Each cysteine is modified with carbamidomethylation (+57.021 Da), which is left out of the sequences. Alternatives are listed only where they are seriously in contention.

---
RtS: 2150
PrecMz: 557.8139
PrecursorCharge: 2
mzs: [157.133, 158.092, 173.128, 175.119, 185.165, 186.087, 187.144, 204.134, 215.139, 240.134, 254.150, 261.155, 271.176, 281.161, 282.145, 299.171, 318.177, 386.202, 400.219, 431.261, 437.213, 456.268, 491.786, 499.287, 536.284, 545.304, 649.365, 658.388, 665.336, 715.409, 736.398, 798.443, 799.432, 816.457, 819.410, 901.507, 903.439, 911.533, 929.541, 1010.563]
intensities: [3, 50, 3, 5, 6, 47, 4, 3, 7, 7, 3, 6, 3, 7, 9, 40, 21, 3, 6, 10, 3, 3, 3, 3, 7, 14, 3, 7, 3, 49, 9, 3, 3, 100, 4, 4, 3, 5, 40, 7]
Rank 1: NALTGLNIGGGK
Estimated probability: 99%
Modifications: none; Calculated mass: 1113.6142 Da; Error: -0.9 ppm; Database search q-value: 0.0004; Stretches of unproven order: N1-A2, G11-K12
Labelled peaks: [(204.134, "y2"), (261.155, "y3"), (318.177, "y4"), (431.261, "y5"), (545.304, "y6"), (658.388, "y7"), (715.409, "y8"), (816.457, "y9"), (929.541, "y10"), (186.087, "b2"), (299.171, "b3"), (400.219, "b4"), (798.443, "y9-H2O"), (799.432, "y9-NH3"), (911.533, "y10-H2O"), (456.268, "y10-H2O^2"), (491.786, "y11-H2O^2"), (281.161, "b3-H2O"), (282.145, "b3-NH3"), (158.092, "a2"), (271.176, "a3"), (187.144, "internal LT-CO"), (215.139, "internal LT"), (386.202, "internal TGLN")]

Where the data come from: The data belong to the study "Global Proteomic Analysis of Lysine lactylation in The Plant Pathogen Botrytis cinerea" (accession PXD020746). Enzymatic digestion was performed using trypsin. Note that the data were acquired on Q Exactive HF with HCD fragmentation.